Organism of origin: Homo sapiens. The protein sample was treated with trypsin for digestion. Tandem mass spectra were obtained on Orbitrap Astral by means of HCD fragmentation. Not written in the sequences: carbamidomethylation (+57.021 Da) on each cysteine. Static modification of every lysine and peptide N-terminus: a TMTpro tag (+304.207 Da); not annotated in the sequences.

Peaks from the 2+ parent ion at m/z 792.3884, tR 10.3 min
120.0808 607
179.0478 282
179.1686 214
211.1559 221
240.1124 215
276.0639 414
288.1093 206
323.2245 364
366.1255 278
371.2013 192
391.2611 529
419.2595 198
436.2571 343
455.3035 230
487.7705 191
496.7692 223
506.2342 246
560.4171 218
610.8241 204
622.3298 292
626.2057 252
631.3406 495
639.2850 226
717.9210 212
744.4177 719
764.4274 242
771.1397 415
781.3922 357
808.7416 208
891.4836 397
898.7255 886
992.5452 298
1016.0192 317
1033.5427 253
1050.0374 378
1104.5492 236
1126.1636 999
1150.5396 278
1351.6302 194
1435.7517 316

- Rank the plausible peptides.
  NPDIFTEVANC
Estimated confidence: 99%

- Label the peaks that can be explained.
  744.42  b(4)
120.08  imm F
391.26  a(1)
631.34  b(3)
276.06  y(2)-NH3
891.48  b(5)
992.55  b(6)
179.05  y(1)
1104.55  b(7)-NH3
419.26  b(1)